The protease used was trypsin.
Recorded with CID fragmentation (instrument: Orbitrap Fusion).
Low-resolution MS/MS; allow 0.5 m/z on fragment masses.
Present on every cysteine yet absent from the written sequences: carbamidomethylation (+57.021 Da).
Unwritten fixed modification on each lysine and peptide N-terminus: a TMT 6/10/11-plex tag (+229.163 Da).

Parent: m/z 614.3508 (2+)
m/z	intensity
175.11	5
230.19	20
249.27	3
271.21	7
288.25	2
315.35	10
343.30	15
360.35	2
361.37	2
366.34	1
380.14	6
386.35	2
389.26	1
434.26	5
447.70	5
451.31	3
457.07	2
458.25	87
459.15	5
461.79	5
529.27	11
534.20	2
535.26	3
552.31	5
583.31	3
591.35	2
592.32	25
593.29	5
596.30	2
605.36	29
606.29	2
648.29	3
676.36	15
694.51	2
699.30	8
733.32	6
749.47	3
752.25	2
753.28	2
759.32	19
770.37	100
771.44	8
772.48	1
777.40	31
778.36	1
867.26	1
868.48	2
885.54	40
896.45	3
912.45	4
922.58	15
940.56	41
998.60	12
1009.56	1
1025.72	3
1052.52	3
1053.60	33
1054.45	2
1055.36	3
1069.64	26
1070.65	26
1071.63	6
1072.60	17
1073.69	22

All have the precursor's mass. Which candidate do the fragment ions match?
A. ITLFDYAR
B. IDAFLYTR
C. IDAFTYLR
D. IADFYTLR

Candidate C: IDAFTYLR. The counts of b and y ions that match are 4 for A, 10 for B, 14 for C and 11 for D.

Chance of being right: 99%
Labelled peaks:
mz,ion
175.11,y1
271.21,y2-NH3
288.25,y2
315.35,a1
343.30,b1
451.31,y3
458.25,b2
459.15,b2 isotope
529.27,b3
535.26,y4-NH3
552.31,y4
605.36,prec-H2O 2+
676.36,b4
699.30,y5
749.47,a5
753.28,y6-NH3
759.32,b5-H2O
770.37,y6
771.44,y6 isotope
777.40,b5
778.36,b5 isotope
868.48,y7-NH3
885.54,y7
912.45,a6
922.58,b6-H2O
940.56,b6
1053.60,b7
1054.45,b7 isotope